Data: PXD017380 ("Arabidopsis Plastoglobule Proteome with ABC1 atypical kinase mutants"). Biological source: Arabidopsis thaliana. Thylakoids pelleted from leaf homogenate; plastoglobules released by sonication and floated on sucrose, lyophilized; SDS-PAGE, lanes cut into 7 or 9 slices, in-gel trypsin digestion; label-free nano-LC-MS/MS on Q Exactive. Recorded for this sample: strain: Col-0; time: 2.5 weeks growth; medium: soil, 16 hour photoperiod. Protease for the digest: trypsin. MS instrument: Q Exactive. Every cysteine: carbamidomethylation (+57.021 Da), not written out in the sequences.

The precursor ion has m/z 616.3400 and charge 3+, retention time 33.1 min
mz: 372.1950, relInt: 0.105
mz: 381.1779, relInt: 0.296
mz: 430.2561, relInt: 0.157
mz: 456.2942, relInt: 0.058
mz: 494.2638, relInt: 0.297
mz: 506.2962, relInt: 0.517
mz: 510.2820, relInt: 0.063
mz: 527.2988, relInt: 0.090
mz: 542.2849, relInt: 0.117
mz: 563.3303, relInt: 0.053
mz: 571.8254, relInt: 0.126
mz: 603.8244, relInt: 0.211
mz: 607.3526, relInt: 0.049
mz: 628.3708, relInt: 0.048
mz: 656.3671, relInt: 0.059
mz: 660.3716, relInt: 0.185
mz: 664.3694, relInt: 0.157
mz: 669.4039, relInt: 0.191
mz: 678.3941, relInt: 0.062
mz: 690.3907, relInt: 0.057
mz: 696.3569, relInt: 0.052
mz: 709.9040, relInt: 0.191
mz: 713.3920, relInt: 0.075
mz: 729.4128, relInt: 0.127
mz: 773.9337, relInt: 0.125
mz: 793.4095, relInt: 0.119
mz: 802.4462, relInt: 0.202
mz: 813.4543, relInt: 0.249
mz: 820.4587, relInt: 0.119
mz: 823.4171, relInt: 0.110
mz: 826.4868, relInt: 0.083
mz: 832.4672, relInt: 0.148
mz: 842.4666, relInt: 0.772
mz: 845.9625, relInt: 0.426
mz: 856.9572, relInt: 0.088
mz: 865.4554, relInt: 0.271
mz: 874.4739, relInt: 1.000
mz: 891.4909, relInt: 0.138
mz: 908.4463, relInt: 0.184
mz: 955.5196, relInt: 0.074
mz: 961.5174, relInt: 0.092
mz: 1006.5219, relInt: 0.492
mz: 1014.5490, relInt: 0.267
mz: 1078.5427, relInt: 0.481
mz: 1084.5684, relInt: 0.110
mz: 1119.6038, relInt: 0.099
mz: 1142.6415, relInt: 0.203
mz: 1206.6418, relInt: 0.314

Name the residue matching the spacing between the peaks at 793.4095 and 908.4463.
A difference of 115.0368 is observed; it matches aspartate (D), residue mass 115.0269.

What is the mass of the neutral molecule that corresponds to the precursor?
The m/z less the proton mass (1.00728), all multiplied by 3, is 1845.998 Da.

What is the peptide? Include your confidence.
1) VGSGQVIKGLDEGILSM[Oxidation]K, probability 0.99

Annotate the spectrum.
381.1779 [y(3)], 494.2638 [y(4)], 571.8254 [y(11)-CH4SO^2], 603.8244 [y(11)^2], 607.3526 [y(5)], 628.3708 [y(12)-CH4SO^2], 660.3716 [y(12)^2], 664.3694 [y(6)], 709.9040 [y(13)^2], 773.9337 [y(14)^2], 793.4095 [y(7)], 802.4462 [y(15)^2], 826.4868 [b(9)], 842.4666 [y(17)-CH4SO^2], 845.9625 [y(16)^2], 865.4554 [y(17)-H2O^2], 874.4739 [y(17)^2], 908.4463 [y(8)], 1014.5490 [y(10)-CH4SO], 1078.5427 [y(10)], 1142.6415 [y(11)-CH4SO], 1206.6418 [y(11)]

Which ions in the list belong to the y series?
y3, y4, y5, y6, y7, y8, y10, y11, y12, y13, y14, y15, y16 and y17.

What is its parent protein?
Peptidyl-prolyl cis-trans isomerase FKBP16-3, chloroplastic (FKBP16-3, O22870), residues 155 to 172 (not unique: other genes encoding it, 2).

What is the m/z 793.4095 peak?
The signal at m/z 793.4095 corresponds to y(7), namely the last 7 residues (EGILSMK), charge 1+.